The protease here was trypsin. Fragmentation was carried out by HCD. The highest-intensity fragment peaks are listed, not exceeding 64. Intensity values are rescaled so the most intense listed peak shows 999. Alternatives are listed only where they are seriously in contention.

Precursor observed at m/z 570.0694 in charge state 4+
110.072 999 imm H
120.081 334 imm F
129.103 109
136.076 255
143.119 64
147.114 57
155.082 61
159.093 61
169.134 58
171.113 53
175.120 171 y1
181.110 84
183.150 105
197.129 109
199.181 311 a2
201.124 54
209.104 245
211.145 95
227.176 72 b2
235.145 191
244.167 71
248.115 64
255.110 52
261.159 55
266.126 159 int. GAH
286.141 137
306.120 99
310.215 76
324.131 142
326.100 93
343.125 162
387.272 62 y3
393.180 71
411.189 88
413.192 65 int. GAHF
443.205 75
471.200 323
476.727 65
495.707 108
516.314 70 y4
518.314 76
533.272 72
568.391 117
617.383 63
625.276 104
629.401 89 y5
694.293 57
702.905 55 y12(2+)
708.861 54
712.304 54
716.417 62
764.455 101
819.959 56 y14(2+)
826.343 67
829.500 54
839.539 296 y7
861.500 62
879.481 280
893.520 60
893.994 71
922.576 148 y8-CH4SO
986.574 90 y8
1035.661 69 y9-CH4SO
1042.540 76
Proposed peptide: IIGAHFFSPAHIM[Oxidation]PLLEIVR
Reliability: probable
Modified residues: oxidation on M13; Precursor error: -0.8 ppm; Intensity explained: 39%; Backbone bonds with an ion: 9 of 19; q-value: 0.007; Order taken from the database: G3-F6, F7-S8, P9-I12, P14-L15, I18-V19